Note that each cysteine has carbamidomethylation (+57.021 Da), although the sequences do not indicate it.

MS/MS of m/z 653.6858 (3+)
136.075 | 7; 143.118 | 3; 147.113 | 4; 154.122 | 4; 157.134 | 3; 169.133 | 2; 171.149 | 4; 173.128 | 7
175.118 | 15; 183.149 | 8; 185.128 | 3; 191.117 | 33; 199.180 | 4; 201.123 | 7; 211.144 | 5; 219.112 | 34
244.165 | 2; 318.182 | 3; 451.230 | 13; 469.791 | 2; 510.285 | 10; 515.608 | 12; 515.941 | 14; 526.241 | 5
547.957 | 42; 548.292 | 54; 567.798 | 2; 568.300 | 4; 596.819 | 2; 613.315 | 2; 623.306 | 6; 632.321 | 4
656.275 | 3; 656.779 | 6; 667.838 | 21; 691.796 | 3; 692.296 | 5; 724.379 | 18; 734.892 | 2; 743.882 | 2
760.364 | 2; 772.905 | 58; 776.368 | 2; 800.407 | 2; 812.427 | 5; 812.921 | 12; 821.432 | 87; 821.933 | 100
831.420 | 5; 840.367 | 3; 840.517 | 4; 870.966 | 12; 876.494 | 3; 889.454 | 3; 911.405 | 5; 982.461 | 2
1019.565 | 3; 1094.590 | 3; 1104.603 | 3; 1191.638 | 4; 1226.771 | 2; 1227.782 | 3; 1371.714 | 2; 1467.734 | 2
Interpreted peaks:
- y(1), 175.118
- y(3), 451.230
- y(8), 1019.565
- y(8)^2, 510.285
- y(9)^2, 567.798
- y(10)^2, 632.321
- y(11)^2, 667.838
- y(12)^2, 724.379
- y(13)^2, 772.905
- y(14)^2, 821.432
- y(14)^3, 547.957
- y(15)^2, 870.966
- b(2), 219.112
- b(3), 318.182
- y(6)-NH3, 776.368
- y(7)-NH3, 889.454
- y(14)-H2O^2, 812.427
- y(14)-NH3^2, 812.921
- a(2), 191.117
- internal-LA-CO, 157.134
- internal-PL-CO, 183.149
- internal-LA, 185.128
- internal-PL, 211.144
- internal-PPLAED, 623.306
- y(14)^3 13C, 548.292
- y(14)^2 13C, 821.933
Match: AFVPPLAEDLLARDFER (0.99)
PTMs: none | Monoisotopic mass: 1958.0262 Da | Cleavages seen: 10 of 16 | From protein: Arf-GAP with Rho-GAP domain, ANK repeat and PH domain-containing protein 1 (ARAP1, Q96P48) | Position in protein: 848-864 | Protein's organism: Homo sapiens | Observed mass: 1958.036 Da

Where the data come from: Derived from Homo sapiens. Sample conditions: material: extracellular vesicles from monocyte-derived macrophages. The peptides result from digestion with trypsin. Fragment ions were generated by HCD.